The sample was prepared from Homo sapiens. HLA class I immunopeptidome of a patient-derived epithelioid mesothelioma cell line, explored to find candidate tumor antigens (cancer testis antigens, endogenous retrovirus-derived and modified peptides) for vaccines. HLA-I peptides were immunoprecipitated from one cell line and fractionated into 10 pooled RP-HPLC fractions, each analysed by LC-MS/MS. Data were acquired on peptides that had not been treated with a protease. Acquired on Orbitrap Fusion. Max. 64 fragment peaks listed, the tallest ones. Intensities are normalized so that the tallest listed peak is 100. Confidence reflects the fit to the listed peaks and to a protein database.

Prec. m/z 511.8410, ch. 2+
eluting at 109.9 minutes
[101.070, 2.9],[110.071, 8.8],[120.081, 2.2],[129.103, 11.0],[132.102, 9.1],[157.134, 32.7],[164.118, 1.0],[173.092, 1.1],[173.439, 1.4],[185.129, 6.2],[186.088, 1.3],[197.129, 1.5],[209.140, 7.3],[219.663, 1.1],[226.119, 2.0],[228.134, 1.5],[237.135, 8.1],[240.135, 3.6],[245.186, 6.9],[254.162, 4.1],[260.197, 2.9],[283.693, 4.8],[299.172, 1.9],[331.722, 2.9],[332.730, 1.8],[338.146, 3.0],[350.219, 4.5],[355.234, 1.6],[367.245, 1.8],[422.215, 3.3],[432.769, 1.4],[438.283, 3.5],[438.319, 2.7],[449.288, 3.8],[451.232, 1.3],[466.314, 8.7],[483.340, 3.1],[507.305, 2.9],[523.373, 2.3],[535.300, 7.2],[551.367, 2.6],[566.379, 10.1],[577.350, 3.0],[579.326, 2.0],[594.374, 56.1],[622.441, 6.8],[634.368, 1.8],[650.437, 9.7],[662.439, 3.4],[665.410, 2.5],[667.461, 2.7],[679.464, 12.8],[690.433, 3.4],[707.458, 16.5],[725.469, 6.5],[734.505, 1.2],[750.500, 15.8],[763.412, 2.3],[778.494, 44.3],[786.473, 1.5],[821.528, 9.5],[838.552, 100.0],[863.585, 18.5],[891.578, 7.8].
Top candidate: AIPRLVQLL
Probability: 0.99
Other contenders: none in contention
Modifications: none
Precursor mass error: +2.6 ppm
Share of listed intensity explained: 71%
Backbone bonds with an ion: 6 of 8
Taxon: Homo sapiens
Annotated peaks: y1 = 132.102; y2 = 245.186; y7 = 838.552; b2 = 185.129; b4 = 438.283; b5 = 551.367; b6 = 650.437; b7 = 778.494; b8 = 891.578; y3-H2O = 355.234; y7-NH3 = 821.528; a2 = 157.134; a5 = 523.373; a6 = 622.441; a7 = 750.500; a8 = 863.585; VQ internal = 228.134; PR internal = 254.162; IPR internal = 367.245; PRLV internal = 466.314; PRLVQ internal = 594.374; PRLVQL internal = 707.458; imm(Q) = 101.070